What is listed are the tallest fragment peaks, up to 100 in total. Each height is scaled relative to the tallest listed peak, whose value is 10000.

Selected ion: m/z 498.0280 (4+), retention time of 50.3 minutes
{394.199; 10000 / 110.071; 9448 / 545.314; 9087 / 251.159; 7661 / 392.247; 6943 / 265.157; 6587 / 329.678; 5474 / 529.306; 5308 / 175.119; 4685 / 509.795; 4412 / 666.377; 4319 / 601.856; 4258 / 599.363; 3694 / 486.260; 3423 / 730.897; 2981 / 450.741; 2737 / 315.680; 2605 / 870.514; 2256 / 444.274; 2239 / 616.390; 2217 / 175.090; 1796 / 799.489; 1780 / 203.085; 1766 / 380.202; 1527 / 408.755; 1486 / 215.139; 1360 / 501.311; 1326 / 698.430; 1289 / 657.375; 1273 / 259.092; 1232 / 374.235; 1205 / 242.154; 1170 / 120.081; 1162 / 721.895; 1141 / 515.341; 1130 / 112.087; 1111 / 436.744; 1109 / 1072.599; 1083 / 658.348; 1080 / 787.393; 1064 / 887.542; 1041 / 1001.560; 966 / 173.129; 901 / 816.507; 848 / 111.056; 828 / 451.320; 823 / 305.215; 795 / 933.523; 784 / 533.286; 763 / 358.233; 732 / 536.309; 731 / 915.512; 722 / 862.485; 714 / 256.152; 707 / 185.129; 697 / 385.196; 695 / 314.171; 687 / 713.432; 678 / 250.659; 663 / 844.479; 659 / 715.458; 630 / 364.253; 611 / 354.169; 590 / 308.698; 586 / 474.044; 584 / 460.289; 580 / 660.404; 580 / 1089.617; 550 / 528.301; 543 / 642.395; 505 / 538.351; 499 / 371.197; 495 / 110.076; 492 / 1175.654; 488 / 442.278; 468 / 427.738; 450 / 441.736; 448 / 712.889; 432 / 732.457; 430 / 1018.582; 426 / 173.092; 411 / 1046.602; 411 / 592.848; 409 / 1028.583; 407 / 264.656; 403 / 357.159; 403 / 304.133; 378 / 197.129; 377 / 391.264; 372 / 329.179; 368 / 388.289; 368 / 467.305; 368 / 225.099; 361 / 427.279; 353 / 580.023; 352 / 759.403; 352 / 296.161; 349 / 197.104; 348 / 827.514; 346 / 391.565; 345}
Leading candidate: (+304.21)-SHEEIAMATVTALRR
ID confidence: 99%
Explained intensity: 76%
Cleavages seen: 12 of 14
Taxon: Homo sapiens
Neutral mass: 1988.083 Da
Specificity: one end was not made by the enzyme
Fragment ions:
110.071: Imm-H
112.087: Imm-R-NH3
173.092: internal-AT
175.090: internal-AM-CO
175.119: y1
185.129: internal-IA
203.085: internal-AM
256.152: b2-H2O^2+
259.092: internal-EE
265.157: b2^2+
296.161: internal-EIA-H2O
304.133: internal-MAT
305.215: whole tag
308.698: y5^2+
314.171: internal-EIA
329.678: b3^2+
358.233: y6^2+
364.253: a1
385.196: b4-H2O^2+
392.247: b1
394.199: b4^2+
408.755: y7^2+
427.279: y3-NH3
441.736: b5-H2O^2+
442.278: internal-TALR
444.274: y8^2+
450.741: b5^2+
486.260: b6^2+
501.311: a2
509.795: y9^2+
515.341: y4
529.306: b2
533.286: y14^3+
536.309: y10-H2O^2+
545.314: y10^2+
592.848: y11-H2O^2+
599.363: y5-NH3
601.856: y11^2+
616.390: y5
657.375: y12-H2O^2+
658.348: b3
666.377: y12^2+
698.430: y6-NH3
715.458: y6
721.895: y13-H2O^2+
730.897: y13^2+
787.393: b4
816.507: y7
870.514: y8-NH3
887.542: y8
1001.560: y9-NH3
1018.582: y9
1072.599: y10-NH3
1089.617: y10

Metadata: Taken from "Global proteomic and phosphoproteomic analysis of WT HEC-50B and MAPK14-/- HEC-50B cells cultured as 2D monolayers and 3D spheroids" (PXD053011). Organism(s): Homo sapiens. The study asks how 3D spheroid culture, which mimics malignant peritoneal effusion, changes the proteome and phosphoproteome of high grade endometrial carcinoma cells, and whether the kinase MAPK14 (p38a) is needed for these changes. Wild type and MAPK14 knockout HEC-50B cells were grown as 2D monolayers or 3D spheroids for 12 days in biological triplicate, then TMTpro 16plex labelled and pooled. These runs are the phosphopeptide-enriched fractions of the pooled plex. The sample: strain: HEC-50B; material: cells; time: 12 days culture; extract: phosphopeptides (Fe-NTA enrichment); mixed conditions: wild type and MAPK14 knockout, 2D monolayer and 3D spheroid; fraction: 3. Cleaved with trypsin. Recorded with HCD fragmentation (instrument: Orbitrap Exploris 480).